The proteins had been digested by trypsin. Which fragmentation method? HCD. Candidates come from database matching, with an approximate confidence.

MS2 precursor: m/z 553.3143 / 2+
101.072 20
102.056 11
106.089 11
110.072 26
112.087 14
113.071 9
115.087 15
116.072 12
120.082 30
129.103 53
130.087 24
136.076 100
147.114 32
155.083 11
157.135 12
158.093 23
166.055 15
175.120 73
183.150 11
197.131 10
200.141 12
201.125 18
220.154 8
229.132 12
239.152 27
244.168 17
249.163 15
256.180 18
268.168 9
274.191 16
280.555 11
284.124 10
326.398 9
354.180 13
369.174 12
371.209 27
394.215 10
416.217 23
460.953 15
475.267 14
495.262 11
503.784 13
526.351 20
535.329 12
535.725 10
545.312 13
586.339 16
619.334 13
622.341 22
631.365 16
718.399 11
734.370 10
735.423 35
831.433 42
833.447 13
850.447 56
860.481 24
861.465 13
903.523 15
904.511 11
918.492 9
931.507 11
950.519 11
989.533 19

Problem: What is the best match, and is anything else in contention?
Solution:
1. VRDLFTQAR (almost certain, 99%)

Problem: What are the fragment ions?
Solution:
m/z 101.072: imm Q
m/z 112.087: imm R-NH3
m/z 120.082: imm F
m/z 158.093: y1-NH3
m/z 175.120: y1
m/z 229.132: y2-NH3
m/z 239.152: b2-NH3
m/z 256.180: b2
m/z 354.180: b3-NH3
m/z 371.209: b3
m/z 475.267: y4
m/z 495.262: y8-NH3++
m/z 503.784: y8++
m/z 622.341: y5
m/z 631.365: b5
m/z 718.399: y6-NH3
m/z 735.423: y6
m/z 850.447: y7
m/z 860.481: b7
m/z 931.507: b8
m/z 989.533: y8-NH3

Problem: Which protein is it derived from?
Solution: Mitochondrial inner membrane m-AAA protease component YTA10 (AFG3, P39925), residues 369 to 377.

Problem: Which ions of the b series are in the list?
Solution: b2, b3, b5, b7 and b8.

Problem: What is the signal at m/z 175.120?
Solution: Assignment for m/z 175.120: y1, i.e. the last residue (R), charge 1+.

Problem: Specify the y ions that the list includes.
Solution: y1, y4, y5, y6, y7 and y8.